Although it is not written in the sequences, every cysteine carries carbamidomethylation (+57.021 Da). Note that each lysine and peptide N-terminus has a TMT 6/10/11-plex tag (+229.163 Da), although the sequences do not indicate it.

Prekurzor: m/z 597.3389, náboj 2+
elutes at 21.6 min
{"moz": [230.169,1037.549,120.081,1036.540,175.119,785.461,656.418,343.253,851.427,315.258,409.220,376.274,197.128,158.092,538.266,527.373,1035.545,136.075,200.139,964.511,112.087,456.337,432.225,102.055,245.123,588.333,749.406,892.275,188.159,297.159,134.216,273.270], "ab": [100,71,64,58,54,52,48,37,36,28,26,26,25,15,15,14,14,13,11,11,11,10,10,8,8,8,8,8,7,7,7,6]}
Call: IIAEEFSR (high)
Mods: only the fixed ones
Monoisotopic mass: 1192.6655 Da
Precursor error: -1.9 ppm
Matched intensity: 66%
Bond coverage: 6 of 7
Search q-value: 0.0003
Protein match: Acyl-CoA dehydrogenase (D0Y83_00735, A0A5P6N7S0)
Position in protein: 76-83
Observed mass: 1192.663 Da
Order taken from the database: F6-S7
Peak identities: 102.055: imm(E); 112.087: imm(R-NH3); 120.081: imm(F); 158.092: y1-NH3+; 175.119: y1+; 230.169: cleaved tag; 245.123: y2-NH3+; 315.258: a1+; 343.253: b1+; 409.220: y3+; 456.337: b2+; 527.373: b3+; 538.266: y4+; 588.333: p-H2O++; 656.418: b4+; 785.461: b5+; 851.427: y7+

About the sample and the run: Sample from Qipengyuania flava. The sample: strain: 21-3; genome: CP032228; material: cells; genotype: wild type; medium: 2216E marine broth in artificial seawater. Digested with trypsin. Fragmentation: HCD; instrument: Q Exactive Plus.